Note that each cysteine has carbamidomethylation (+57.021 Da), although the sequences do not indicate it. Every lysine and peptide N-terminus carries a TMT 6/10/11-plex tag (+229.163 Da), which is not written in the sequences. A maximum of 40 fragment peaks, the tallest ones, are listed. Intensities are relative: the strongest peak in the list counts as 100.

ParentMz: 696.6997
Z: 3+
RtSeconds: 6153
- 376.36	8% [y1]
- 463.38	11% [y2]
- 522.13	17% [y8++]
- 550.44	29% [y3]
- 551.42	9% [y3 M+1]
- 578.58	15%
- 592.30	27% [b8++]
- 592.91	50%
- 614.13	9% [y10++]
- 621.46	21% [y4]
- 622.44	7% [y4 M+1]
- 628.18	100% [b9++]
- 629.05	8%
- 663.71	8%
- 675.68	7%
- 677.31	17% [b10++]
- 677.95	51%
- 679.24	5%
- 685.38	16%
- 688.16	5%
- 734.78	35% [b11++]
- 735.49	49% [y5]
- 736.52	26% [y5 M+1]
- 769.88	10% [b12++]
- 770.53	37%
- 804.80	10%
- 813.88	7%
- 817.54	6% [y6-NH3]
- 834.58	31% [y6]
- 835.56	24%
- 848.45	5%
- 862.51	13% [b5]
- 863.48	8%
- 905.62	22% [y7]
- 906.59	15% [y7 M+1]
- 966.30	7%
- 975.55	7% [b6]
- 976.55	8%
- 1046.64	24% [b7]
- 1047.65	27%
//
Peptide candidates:
1. DMEQELAHAVNASSK - 99%
Mods: only the fixed ones
Formula: C82[13C]8H148N22[15N]2O30S
Calculated mass: 2087.0723 Da
Share of listed intensity explained: 62%
Bond coverage: 10 of 14
Source protein: Diacylglycerol kinase delta (DGKD, Q16760)
Stretches of unproven order: D1-E5

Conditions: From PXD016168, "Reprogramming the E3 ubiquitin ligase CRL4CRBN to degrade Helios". Biological source: Homo sapiens. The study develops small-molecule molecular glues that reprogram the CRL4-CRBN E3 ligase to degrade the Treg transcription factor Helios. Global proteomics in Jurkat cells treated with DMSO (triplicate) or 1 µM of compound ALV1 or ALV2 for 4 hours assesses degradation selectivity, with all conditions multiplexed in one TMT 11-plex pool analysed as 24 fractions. The peptides come from proteins digested with trypsin. Precursors were fragmented using CID; instrument: Orbitrap Fusion Lumos. Fragments were measured at unit resolution, so match them within 0.5 m/z.